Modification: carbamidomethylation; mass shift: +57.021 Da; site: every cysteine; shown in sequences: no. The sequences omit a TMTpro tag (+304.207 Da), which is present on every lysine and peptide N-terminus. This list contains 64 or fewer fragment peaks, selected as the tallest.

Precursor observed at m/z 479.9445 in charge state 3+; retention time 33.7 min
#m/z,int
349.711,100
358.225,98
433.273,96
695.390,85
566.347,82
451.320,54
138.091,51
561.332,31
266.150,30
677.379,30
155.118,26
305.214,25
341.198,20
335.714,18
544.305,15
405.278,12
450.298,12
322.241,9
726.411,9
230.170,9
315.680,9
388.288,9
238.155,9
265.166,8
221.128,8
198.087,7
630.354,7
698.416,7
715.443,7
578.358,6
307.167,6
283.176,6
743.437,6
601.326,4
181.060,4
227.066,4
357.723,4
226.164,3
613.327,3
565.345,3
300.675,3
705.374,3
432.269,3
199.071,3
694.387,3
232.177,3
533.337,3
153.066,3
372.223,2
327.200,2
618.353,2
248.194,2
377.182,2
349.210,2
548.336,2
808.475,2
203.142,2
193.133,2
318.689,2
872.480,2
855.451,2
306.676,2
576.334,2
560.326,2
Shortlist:
1. QQS[Dehydrated]IEDK (90%)
PTMs: dehydration on S3
Precursor mass error: -0.3 ppm
Cleavages seen: 6 of 6
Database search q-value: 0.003
Species: Homo sapiens
Observed mass: 1436.812 Da
Order not fixed by the main ion series: none
What each peak is: [(433.273, "b_1"), (695.390, "y_3"), (566.347, "y_2"), (451.320, "y_1"), (561.332, "b_2"), (677.379, "y_3-H2O"), (305.214, "tag ion"), (544.305, "b_2-NH3"), (405.278, "a_1"), (726.411, "b_4-NH3"), (198.087, "int(QS[Dehydrated])"), (630.354, "b_3"), (715.443, "a_4"), (743.437, "b_4"), (226.164, "y_1^2"), (613.327, "b_3-NH3"), (533.337, "a_2"), (548.336, "y_2-H2O"), (808.475, "y_4"), (872.480, "b_5"), (855.451, "b_5-NH3")]

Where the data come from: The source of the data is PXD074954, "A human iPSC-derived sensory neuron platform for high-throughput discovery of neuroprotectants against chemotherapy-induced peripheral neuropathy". The sample was obtained from Homo sapiens. SDS lysis, reduction/alkylation, methanol/chloroform precipitation, Lys-C/trypsin digestion, Fe-NTA phosphopeptide enrichment, TMTpro 18plex labelling, high-pH reversed-phase fractionation into 24 fractions, LC-MS/MS on Orbitrap Ascend. Peptides were generated by digestion with trypsin. Fragmentation: HCD; instrument: Orbitrap Ascend.